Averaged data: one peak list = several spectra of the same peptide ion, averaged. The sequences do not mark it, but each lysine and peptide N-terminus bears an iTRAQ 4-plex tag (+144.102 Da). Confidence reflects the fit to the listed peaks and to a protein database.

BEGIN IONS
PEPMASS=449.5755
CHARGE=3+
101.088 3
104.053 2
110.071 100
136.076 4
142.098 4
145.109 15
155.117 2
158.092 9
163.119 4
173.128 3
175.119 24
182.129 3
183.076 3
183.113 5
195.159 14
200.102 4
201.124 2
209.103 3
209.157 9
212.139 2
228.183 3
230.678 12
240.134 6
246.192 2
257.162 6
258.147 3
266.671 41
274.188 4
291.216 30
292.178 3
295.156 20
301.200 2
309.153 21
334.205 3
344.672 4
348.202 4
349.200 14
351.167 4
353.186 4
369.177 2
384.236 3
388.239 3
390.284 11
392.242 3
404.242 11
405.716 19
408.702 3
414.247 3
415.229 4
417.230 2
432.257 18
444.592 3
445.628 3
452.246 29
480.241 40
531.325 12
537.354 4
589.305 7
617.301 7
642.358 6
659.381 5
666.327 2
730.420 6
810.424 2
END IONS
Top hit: FGMHAQVGTVR (prob. 0.99)
PTMs: only the fixed ones; Chemical formula: C56[13C]3H95N18[15N]O15S; Order not shown by the fragments: G8-T9
Fragment ions: 104.053 is imm M, 110.071 is imm H, 145.109 is whole tag, 158.092 is y1-NH3, 173.128 is int(TV-CO), 175.119 is y1, 183.113 is int(TV-H2O), 200.102 is int(AQ), 201.124 is int(TV), 209.103 is int(HA), 240.134 is int(VGT-H2O), 257.162 is y2-NH3, 258.147 is int(VGT), 274.188 is y2, 292.178 is b1, 309.153 is b4 2+, 344.672 is b5 2+, 349.200 is b2, 408.702 is b6 2+, 414.247 is y4-H2O, 415.229 is y4-NH3, 432.257 is y4, 452.246 is a3, 480.241 is b3, 531.325 is y5, 589.305 is a4, 617.301 is b4, 642.358 is y6-NH3, 659.381 is y6, 730.420 is y7

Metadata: Sample: Arabidopsis thaliana. Peptide fragmentation: HCD.